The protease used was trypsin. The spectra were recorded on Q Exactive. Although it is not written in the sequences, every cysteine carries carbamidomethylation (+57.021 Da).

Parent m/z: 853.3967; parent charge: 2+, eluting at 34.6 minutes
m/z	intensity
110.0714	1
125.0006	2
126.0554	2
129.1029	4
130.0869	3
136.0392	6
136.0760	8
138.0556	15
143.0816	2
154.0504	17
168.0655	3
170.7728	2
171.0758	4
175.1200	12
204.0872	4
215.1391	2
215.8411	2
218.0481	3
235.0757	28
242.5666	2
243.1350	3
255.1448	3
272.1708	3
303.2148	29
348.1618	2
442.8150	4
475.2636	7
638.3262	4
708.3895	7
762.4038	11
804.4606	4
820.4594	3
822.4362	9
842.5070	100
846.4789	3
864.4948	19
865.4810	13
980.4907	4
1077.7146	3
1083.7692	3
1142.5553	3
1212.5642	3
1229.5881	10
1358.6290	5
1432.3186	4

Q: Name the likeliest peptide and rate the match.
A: SM[+15.9949]IESYNNLYGDKR
Conf.: 0.99

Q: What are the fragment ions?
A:
| m/z | ion |
|---|---|
| 136.0760 | immonium Y |
| 171.0758 | b2-CH4SO |
| 175.1200 | y1 |
| 235.0757 | b2 |
| 303.2148 | y2 |
| 348.1618 | b3 |
| 475.2636 | y4 |
| 638.3262 | y5 |
| 1142.5553 | y9 |
| 1212.5642 | y10-NH3 |
| 1229.5881 | y10 |
| 1358.6290 | y11 |

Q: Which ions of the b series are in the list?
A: b2 and b3.

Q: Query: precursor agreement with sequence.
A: The calculated m/z is 853.3961, so the error is +0.7 ppm.